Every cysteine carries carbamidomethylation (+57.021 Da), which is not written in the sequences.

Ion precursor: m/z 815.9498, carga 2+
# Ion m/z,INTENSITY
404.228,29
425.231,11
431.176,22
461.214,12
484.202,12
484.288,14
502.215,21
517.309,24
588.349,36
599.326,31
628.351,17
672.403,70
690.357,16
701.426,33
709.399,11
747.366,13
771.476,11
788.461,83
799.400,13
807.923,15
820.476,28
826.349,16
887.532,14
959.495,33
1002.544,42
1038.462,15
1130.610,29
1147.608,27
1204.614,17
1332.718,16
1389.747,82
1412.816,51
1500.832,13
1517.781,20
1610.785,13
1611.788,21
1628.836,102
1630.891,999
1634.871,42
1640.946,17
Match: LQGGKDFNVPLSISR, 90%
PTMs: none | Elemental formula: C72H119N21O22 | Theoretical neutral mass: 1629.8839 Da | Bonds covered: 5 of 14 | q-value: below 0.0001 | Protein: PDZ and LIM domain protein 7 (PDLIM7, Q9NR12) | Protein's organism: Homo sapiens
Ion assignments: y6 (672.403) | y7 (771.476) | y10 (1147.608) | y12 (1332.718) | y13 (1389.747) | b5 (484.288) | b9 (959.495) | precursor (1630.891)

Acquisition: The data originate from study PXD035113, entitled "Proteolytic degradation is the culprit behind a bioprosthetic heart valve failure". The biological material was derived from Homo sapiens. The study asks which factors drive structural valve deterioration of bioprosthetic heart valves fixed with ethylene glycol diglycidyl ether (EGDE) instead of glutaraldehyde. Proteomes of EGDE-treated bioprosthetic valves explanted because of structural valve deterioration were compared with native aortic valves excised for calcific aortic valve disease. Cleavage enzyme: trypsin. Mass spectrometer: maXis.